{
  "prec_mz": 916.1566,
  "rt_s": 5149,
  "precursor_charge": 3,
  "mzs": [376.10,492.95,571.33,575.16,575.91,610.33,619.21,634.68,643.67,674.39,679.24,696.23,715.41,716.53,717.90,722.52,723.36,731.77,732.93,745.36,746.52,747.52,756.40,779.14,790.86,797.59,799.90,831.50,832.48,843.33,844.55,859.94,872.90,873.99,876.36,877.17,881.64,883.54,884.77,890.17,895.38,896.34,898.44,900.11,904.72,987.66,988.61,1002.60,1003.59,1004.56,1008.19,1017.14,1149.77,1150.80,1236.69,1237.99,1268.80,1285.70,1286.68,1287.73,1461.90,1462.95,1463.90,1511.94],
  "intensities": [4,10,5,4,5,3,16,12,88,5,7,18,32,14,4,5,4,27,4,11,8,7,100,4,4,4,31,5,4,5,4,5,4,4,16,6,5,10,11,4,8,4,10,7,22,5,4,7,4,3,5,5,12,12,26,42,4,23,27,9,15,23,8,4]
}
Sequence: [TMT6plex]-FTPVASK[Acetyl]FSPGAPGGSGSQPNQK[TMT6plex] (prob. 0.99)
Calculated mass: 2745.4492 Da; Precursor error: -0.4 ppm; Share of listed intensity explained: 46%; Backbone bonds with an ion: 11 of 22; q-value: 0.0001; From protein: Zyxin (ZYX, Q15942); Taxon: Homo sapiens; Observed mass: 2745.448 Da; Order taken from the database: F1-V4, S6-K7, P10-G11, P13-S16, G17-S18, P20-Q22
Fragment annotation: y(1) = 376.10; b(7)-18^2 = 492.95; b(9)^2 = 619.21; y(11)-18^2 or y(11)-17^2 = 634.68; y(11)^2 = 643.67; b(4) = 674.39; b(11)^2 = 696.23; y(4) = 715.41; y(4)+i = 716.53; b(12)^2 = 731.77; b(5) = 745.36; y(15)^2 = 799.90; y(5) = 843.33; y(16)^2 = 872.90; y(7) = 987.66; y(7)+i = 988.61; b(7) = 1002.60; b(7)+i = 1003.59; b(8) = 1149.77; b(9) = 1236.69; y(11) = 1285.70; b(12) = 1461.90

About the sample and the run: In terms of species, the sample is from Homo sapiens. Experimental condition: material: cells; health: high grade serous ovarian cancer; extract: acetyl-lysine peptide enrichment (acetylome); multiplexed conditions: cell line pairs (platinum-sensitive and resistant), carboplatin 8 h, 24 h or vehicle, plus bridge channel. The digestion used trypsin. Recorded with CID fragmentation (instrument: Orbitrap Fusion). The fragment scans are low resolution (about ±0.5 m/z).